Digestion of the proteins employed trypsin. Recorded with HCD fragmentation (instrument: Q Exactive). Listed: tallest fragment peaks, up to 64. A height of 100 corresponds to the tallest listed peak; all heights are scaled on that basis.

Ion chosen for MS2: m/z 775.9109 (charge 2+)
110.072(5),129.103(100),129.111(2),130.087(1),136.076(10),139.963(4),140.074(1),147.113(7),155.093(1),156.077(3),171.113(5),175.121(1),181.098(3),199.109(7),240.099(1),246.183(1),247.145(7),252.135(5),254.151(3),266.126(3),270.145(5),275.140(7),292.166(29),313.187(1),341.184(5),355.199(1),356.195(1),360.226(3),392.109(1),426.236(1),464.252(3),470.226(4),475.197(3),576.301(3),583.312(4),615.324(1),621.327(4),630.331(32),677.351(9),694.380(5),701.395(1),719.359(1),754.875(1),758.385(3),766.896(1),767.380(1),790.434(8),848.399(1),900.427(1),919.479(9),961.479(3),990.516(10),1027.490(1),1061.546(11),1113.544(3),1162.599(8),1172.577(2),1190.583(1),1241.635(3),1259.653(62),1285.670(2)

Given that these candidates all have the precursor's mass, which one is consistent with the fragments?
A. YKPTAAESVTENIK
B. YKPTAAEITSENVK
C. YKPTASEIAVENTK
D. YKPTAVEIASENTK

(B)

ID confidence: confident, 99%
Matched peaks: y1 +K = 147.113, y2 +V = 246.183, y3 +N = 360.226, y5 +SE = 576.301, y6 +T = 677.351, y7 +I = 790.434, y8 +E = 919.479, y9 +A = 990.516, y10 +A = 1061.546, y11 +T = 1162.599, y12 +P = 1259.653, y12^2+ = 630.331, y13^2+ +K = 694.380, b2 +YK = 292.166, y1-18 = 129.103, y1-17 = 130.087, y12-18 = 1241.635, y12-18^2+ = 621.327, b2-17 = 275.140, internal PT-28 = 171.113, internal PT-18 = 181.098, internal PT = 199.109, internal PTA-18 = 252.135, internal PTA = 270.145, internal PTAA = 341.184, internal PTAAE = 470.226, internal PTAAEI = 583.312, immonium Y = 136.076